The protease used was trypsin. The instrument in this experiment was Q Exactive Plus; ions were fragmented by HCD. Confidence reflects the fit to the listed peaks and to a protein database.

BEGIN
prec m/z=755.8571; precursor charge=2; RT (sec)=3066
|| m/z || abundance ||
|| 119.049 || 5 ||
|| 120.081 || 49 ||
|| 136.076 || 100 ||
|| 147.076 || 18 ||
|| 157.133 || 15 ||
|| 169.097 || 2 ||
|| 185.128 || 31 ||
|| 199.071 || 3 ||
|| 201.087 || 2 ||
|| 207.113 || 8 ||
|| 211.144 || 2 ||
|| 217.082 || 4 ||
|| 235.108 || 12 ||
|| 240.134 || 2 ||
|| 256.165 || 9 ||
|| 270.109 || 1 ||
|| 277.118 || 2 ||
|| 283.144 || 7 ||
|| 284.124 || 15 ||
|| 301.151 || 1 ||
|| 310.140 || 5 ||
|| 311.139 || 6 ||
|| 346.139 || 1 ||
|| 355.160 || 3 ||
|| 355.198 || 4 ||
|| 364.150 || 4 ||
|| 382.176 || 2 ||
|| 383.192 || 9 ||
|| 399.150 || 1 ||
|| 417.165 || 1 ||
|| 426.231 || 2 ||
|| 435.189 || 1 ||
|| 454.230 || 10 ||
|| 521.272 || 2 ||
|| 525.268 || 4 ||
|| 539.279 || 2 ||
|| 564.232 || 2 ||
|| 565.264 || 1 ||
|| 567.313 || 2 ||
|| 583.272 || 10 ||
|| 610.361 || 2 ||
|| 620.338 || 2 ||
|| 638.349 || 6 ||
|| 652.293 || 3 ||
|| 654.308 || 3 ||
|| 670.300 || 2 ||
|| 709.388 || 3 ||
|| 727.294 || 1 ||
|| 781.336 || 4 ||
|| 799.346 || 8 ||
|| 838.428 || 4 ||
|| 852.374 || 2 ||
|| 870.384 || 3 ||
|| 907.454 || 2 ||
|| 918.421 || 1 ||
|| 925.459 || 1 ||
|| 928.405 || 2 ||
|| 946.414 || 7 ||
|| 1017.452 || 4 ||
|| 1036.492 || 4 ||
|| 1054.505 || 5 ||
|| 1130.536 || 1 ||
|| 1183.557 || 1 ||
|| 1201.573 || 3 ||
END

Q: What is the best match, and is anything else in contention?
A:
* ALAPADVAESEFYAG, 99%

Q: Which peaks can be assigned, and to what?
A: 120.081 -> imm. F, 136.076 -> imm. Y, 147.076 -> y2, 157.133 -> a2, 169.097 -> internal AP, 185.128 -> b2, 199.071 -> internal ES-H2O, 201.087 -> internal AE, 207.113 -> internal YA-CO, 217.082 -> internal ES, 235.108 -> internal YA, 240.134 -> internal APA, 256.165 -> b3, 277.118 -> internal EF, 283.144 -> internal FY-CO, 284.124 -> internal PAD, 310.140 -> y3, 311.139 -> internal FY, 346.139 -> internal SEF-H2O, 355.160 -> internal APAD, 364.150 -> internal SEF, 382.176 -> internal FYA, 383.192 -> internal PADV, 417.165 -> internal AESE, 454.230 -> internal PADVA, 521.272 -> b6-H2O, 539.279 -> b6, 583.272 -> internal PADVAE, 620.338 -> b7-H2O, 638.349 -> b7, 709.388 -> b8, 838.428 -> b9, 907.454 -> b10-H2O, 925.459 -> b10, 1036.492 -> b11-H2O, 1054.505 -> b11, 1183.557 -> b12-H2O, 1201.573 -> b12

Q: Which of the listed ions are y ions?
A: y2 and y3.